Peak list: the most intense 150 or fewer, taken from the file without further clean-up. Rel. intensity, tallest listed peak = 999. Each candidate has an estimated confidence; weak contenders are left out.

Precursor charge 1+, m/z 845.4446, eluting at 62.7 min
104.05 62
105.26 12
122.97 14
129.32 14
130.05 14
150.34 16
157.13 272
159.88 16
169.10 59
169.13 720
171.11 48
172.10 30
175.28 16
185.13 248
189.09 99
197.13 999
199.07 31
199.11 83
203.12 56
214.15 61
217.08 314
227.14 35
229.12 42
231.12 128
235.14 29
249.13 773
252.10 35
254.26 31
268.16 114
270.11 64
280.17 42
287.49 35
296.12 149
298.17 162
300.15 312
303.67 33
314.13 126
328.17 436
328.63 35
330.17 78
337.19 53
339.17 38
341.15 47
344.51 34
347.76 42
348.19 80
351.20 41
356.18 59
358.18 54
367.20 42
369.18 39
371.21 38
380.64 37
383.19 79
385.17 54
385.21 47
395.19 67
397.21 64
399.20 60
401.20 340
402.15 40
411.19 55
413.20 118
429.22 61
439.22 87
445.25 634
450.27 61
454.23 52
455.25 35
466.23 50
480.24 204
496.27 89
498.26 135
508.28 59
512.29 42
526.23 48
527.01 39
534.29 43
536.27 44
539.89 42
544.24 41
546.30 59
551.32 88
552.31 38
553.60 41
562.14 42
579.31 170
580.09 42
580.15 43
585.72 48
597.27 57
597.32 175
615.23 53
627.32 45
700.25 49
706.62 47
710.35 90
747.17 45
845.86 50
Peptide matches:
#1 ALDTPVMV, 99%
Modifications: none
Elemental formula: C37H64N8O12S
Calculated mass: 844.4364 Da
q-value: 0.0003
Order not shown by the fragments: A1-L2, M7-V8
Ions assigned: y2 = 249.13, y4 = 445.25, PVM internal = 328.17, b4 = 401.20, b3 = 300.15, a2 = 157.13, b2 = 185.13, b5-H2O = 480.24, b6 = 597.32, b6-H2O = 579.31, TPV internal = 298.17, DTP-H2O internal = 296.12, b5 = 498.26, y2-H2O = 231.12, DTP internal = 314.13, DTPV internal = 413.20, b7-H2O = 710.35, y3 = 348.19, b4-H2O = 383.19, LDT internal = 330.17, imm M = 104.05, TPVM internal = 429.22, y5 = 546.30, TPV-H2O internal = 280.17

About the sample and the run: The sample comes from Homo sapiens. Note that the peptides were measured with no protease digestion. The spectra were recorded on Orbitrap Fusion Lumos.